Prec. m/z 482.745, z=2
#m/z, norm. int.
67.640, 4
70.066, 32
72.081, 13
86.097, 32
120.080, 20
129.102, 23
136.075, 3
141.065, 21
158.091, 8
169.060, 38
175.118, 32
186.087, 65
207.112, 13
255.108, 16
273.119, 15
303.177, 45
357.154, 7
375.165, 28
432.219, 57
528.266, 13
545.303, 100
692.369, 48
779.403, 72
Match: ANSFLEQR (confidence 99%)
Formula: C41H65N13O14 | Matched intensity: 78% | Cleavages seen: 6 of 7 | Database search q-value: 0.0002
Fragment annotation:
ion	m/z
y4	545.303
y6	779.403
b2	186.087
y3	432.219
y5	692.369
y2	303.177
b2-NH3	169.060
y1	175.118
imm L/I	86.097
imm F	120.080
b3-H2O	255.108
b3	273.119
a2	158.091

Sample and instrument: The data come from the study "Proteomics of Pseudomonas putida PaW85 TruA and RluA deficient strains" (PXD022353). Sample species: Pseudomonas putida KT2440. Conditions of this sample: strain: PaW85 (KT2440 isogenic); material: whole cells; genotype: truA deletion; medium: M9 glucose + casamino acids; time: mid-log phase. Protein digestion was performed with trypsin. The experiment used LTQ Orbitrap XL as its mass spectrometer.